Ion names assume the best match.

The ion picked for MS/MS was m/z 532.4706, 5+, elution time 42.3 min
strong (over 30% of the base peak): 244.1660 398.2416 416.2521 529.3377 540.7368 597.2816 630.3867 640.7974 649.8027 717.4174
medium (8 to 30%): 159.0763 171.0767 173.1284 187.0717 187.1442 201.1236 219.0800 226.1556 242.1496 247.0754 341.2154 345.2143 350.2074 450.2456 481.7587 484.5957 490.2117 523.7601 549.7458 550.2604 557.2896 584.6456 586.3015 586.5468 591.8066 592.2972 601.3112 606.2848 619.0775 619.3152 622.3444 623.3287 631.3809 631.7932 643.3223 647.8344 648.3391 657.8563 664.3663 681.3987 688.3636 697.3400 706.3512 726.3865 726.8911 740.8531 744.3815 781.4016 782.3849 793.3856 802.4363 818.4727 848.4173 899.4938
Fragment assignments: 159.08 [a2], 187.07 [b2], 484.60 [y12^3], 557.29 [y9-NH3^2], 584.65 [y15^3], 622.34 [y10^2], 657.86 [y11^2], 706.35 [y18^3], 726.39 [y12^2], 726.89 [y12^2 13C], 744.38 [y19^3], 781.40 [y13-H2O^2]
Hits: {"ADLQNHLDTAQHALQDKQQELNK": 0.90}
Mods: none
Molecular formula: C111H180N36O40
Calculated monoisotopic mass: 2657.3158 Da
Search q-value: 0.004
Protein match: Early endosome antigen 1 (Eea1, Q8BL66)

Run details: The sample was prepared from Mus musculus. The sample was digested using trypsin. MS2 spectra: HCD, acquired on Orbitrap Fusion Lumos.